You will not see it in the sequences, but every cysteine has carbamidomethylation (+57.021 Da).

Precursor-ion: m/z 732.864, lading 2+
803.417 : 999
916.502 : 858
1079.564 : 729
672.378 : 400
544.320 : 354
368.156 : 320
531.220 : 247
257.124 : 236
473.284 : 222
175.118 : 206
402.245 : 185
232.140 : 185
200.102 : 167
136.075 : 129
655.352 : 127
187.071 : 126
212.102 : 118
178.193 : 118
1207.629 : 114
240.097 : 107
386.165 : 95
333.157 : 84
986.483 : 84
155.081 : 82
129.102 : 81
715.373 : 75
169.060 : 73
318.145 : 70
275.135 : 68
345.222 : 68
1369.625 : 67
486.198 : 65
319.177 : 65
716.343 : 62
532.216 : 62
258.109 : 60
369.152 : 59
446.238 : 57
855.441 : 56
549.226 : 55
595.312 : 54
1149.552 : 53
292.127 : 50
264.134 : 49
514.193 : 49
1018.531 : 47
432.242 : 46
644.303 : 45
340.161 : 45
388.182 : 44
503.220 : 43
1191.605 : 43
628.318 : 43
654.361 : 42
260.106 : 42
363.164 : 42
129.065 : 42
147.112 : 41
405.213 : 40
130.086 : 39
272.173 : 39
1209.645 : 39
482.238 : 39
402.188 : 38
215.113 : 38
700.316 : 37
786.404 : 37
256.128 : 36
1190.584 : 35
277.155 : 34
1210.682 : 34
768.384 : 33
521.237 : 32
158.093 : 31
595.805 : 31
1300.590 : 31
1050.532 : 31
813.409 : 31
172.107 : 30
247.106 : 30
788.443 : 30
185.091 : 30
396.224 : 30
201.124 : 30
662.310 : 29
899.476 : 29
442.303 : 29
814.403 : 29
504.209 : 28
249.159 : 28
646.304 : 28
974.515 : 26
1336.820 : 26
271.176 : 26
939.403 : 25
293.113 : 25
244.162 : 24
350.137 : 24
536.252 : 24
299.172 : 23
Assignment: EGAQYLMQAAGLGR
Confidence in the match: very strong
Modified residues: none; Chemical formula: C62H101N19O20S; Calculated mass: 1463.7191 Da; Taxon: Homo sapiens; Residues the ladder does not order: E1-G2
Assignments: 175.12 [y1], 232.14 [y2], 345.22 [y3], 402.25 [y4], 473.28 [y5], 544.32 [y6], 672.38 [y7], 803.42 [y8], 916.50 [y9], 1079.56 [y10], 1207.63 [y11], 187.07 [b2], 258.11 [b3], 386.17 [b4], 549.23 [b5], 662.31 [b6], 158.09 [y1-17], 215.11 [y2-17], 655.35 [y7-17], 899.48 [y9-17], 1190.58 [y11-17], 595.81 [y11-17^2], 169.06 [b2-18], 240.10 [b3-18], 368.16 [b4-18], 531.22 [b5-18], 644.30 [b6-18], 521.24 [a5], 129.07 [internal GA], 172.11 [internal AQ-28], 200.10 [internal AQ], 249.16 [internal YL-28], 257.12 [internal GAQ], 260.11 [internal MQ], 264.13 [internal QY-28], 277.16 [internal YL], 292.13 [internal QY], 299.17 [internal AGLG], 363.16 [internal AQY], 405.21 [internal QYL], 536.25 [internal QYLM], 136.08 [Imm-Y]

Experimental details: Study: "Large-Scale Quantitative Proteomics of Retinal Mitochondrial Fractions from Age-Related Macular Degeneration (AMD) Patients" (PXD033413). The specimen is from Homo sapiens. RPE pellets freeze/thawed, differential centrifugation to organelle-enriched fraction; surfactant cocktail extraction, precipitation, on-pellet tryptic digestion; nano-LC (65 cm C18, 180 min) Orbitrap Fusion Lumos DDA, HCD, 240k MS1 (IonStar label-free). Recorded for this sample: material: retinal pigment epithelium, organelle-enriched fraction; clinical group: no AMD (Minnesota Grading System stage 1). Digest: trypsin. Acquisition was done on Orbitrap Fusion Lumos.